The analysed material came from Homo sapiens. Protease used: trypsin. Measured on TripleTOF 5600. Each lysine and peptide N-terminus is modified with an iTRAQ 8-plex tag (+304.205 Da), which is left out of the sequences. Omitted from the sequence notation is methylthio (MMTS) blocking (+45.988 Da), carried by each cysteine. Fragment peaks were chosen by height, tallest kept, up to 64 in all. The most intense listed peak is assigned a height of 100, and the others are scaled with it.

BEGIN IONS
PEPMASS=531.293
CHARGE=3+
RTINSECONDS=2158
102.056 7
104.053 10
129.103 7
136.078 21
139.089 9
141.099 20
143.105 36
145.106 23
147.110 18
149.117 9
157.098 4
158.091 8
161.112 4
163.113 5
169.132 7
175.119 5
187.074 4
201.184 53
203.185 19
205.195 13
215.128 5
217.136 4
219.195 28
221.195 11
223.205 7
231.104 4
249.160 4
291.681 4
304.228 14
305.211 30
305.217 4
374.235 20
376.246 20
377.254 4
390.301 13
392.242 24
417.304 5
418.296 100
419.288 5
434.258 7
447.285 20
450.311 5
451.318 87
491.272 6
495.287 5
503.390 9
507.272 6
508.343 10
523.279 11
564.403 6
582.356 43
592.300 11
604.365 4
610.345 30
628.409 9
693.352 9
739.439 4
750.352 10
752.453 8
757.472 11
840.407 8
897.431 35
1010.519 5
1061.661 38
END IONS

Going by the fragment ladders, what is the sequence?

The precursor ion at m/z 531.293 carries charge 3+, so its neutral mass is 1590.857 Da.

y ions, from the C-terminus, starting at water plus a proton (19.018):
y1 451.318: +432.300 = K(+304.21)
y2 582.356: +131.038 = M
y4 752.453: +170.097 = a gap that may be A + V, or G + L/I (this step gives no order)
Remaining mass between the last y ion and MH+: 839.41 = a stretch of undetermined residues

b-ion ladder, read starting at the N-terminus, from a single proton (1.007):
b1 392.242: +391.235 = S with the terminal +304.21
b2 523.279: +131.037 = M
b? 840.407: +317.128 = a gap that may be M + W (this step gives no order)
b? 897.431: +57.024 = G
b? 1010.519: +113.088 = L/I
Step from the last b ion to MH+ less water: 563.33 = a gap that may be K(+304.21) + M (this step gives no order)

Putting the steps together: SM[317.128]GLMK. This is not a full sequence. L is written for L/I.

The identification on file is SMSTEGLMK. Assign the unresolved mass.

STE accounts for the 317.128 gap (calc. 317.122).
The whole peptide comes to 1590.857 Da, against 1590.857 measured.

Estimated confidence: near certain
Peak assignments: immonium E at 102.06, immonium M at 104.05, y2++ at 291.68, intact tag at 305.21, b1 at 392.24, y1 at 451.32, a2 at 495.29, b2 at 523.28, y2 at 582.36, b3-H2O at 592.30, b4-H2O at 693.35, y4 at 752.45, b5 at 840.41, b6 at 897.43, b7 at 1010.52